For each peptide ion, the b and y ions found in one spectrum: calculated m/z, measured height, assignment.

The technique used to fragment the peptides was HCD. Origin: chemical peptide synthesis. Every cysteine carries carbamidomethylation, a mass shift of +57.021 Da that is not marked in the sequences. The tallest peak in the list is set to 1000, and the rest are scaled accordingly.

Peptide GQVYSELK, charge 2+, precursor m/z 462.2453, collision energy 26
147.113	60 = y1
186.087	820 = b2
260.197	160 = y2
285.156	110 = b3
320.171	40 = y5^2
369.705	10 = y6^2
389.239	40 = y3
476.271	280 = y4
639.335	850 = y5
738.403	1000 = y6

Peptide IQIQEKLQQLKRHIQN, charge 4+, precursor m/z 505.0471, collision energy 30
133.061	164 = y1
242.150	403 = b2
261.119	60 = y2
512.299	15 = y12^3
518.804	30 = y8^2
548.662	104 = b13^3
554.985	104 = y13^3
555.319	90 = b9^2
582.833	45 = y9^2
592.680	1000 = y14^3
629.043	30 = b15^3
635.366	433 = y15^3
639.375	119 = y10^2
667.363	15 = y5
703.423	75 = y11^2
740.430	15 = b6
767.944	209 = y12^2
795.458	30 = y6
822.489	45 = b13^2
831.974	164 = y13^2

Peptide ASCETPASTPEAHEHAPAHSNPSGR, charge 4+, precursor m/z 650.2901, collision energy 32
159.076	70 = b2
175.119	20 = y1
319.107	70 = b3
377.683	60 = y7^2
416.225	110 = y4
448.150	70 = b4
461.728	230 = y9^2
489.899	40 = y14^3
497.247	70 = y10^2
530.268	50 = y5
532.914	10 = y15^3
549.197	80 = b5
565.265	290 = y16^3
565.776	80 = y11^2
598.947	70 = y17^3
617.300	150 = y6
627.958	100 = y18^3
630.297	50 = y12^2
651.637	100 = y19^3
683.988	1000 = y20^3
698.827	80 = y13^2
717.670	190 = y21^3
734.345	120 = y14^2
754.359	70 = y7
798.867	50 = y15^2
814.028	10 = y23^3
825.396	30 = y8
847.393	950 = y16^2
897.917	170 = y17^2
922.449	350 = y9
941.433	440 = y18^2
976.952	240 = y19^2
993.486	90 = y10
1025.478	130 = y20^2
1076.002	20 = y21^2
1130.545	60 = y11
1259.588	30 = y12
1396.646	10 = y13

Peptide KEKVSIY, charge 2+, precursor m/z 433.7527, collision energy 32
182.081	1000 = y1
258.145	120 = b2
286.674	10 = b5^2
295.165	80 = y2
343.216	30 = b6^2
386.240	90 = b3
485.308	90 = b4
572.340	200 = b5
609.361	70 = y5
685.424	200 = b6
738.403	120 = y6

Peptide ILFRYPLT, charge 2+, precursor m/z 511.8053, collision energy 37
120.066	240 = y1
227.175	200 = b2
330.202	150 = y3
530.345	380 = b4
649.367	240 = y5
693.408	380 = b5
790.461	70 = b6
796.435	1000 = y6
903.545	120 = b7
909.519	560 = y7

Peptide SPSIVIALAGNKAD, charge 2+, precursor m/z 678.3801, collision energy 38
134.045	54 = y1
185.092	1000 = b2
205.082	41 = y2
272.124	878 = b3
333.177	351 = y3
385.208	432 = b4
447.220	135 = y4
484.277	459 = b5
504.241	406 = y5
575.278	473 = y6
597.361	81 = b6
668.398	135 = b7
688.362	297 = y7
759.400	392 = y8
872.484	351 = y9
971.552	270 = y10
1084.636	41 = y11
1171.668	81 = y12

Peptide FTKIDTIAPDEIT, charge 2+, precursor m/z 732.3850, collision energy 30
120.066	220 = y1
233.150	380 = y2
249.123	100 = b2
362.192	40 = y3
377.218	110 = b3
410.234	30 = b7^2
445.753	40 = b8^2
490.302	200 = b4
494.279	20 = b9^2
551.793	50 = b10^2
574.272	730 = y5
605.329	240 = b5
616.314	140 = b11^2
645.309	410 = y6
658.851	70 = y12^2
672.856	20 = b12^2
706.377	200 = b6
758.393	10 = y7
819.461	490 = b7
890.498	1000 = b8
987.551	10 = b9
1102.578	120 = b10
1215.647	30 = y11
1231.620	700 = b11
1344.705	20 = b12

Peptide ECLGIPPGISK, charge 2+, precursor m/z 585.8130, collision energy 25
234.145	30 = y2
290.081	140 = b2
403.165	40 = b3
460.186	80 = b4
501.303	30 = y5
521.292	10 = y10^2
573.270	80 = b5
598.356	1000 = y6
711.440	30 = y7
768.461	210 = y8
881.545	150 = y9

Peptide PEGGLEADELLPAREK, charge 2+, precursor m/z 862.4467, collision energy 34
147.113	30 = y1
227.103	340 = b2
276.155	20 = y2
284.124	190 = b3
341.146	260 = b4
432.257	40 = y3
454.230	160 = b5
503.294	50 = y4
600.346	1000 = y5
654.309	90 = b7
713.430	270 = y6
749.399	50 = y14^2
769.336	120 = b8
789.394	20 = b15^2
813.920	30 = y15^2
826.515	220 = y7
898.379	50 = b9
955.557	380 = y8
1011.463	60 = b10
1070.584	290 = y9
1124.547	50 = b11
1141.621	390 = y10
1270.664	320 = y11
1383.748	70 = y12
1440.769	60 = y13
1497.791	270 = y14
1626.833	70 = y15

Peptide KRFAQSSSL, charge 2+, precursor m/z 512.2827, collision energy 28
132.102	350 = y1
219.134	1000 = y2
285.203	80 = b2
306.166	120 = y3
316.187	40 = b5^2
359.703	210 = b6^2
393.198	90 = y4
403.219	460 = b7^2
432.272	30 = b3
446.735	720 = b8^2
521.257	50 = y5
631.367	400 = b5
718.399	230 = b6
739.362	20 = y7
805.432	350 = b7
892.464	170 = b8
895.463	50 = y8

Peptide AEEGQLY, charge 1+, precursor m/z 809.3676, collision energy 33
182.081	270 = y1
201.087	1000 = b2
295.165	260 = y2
330.130	500 = b3
387.151	200 = b4
423.224	40 = y3
515.210	360 = b5
628.294	180 = b6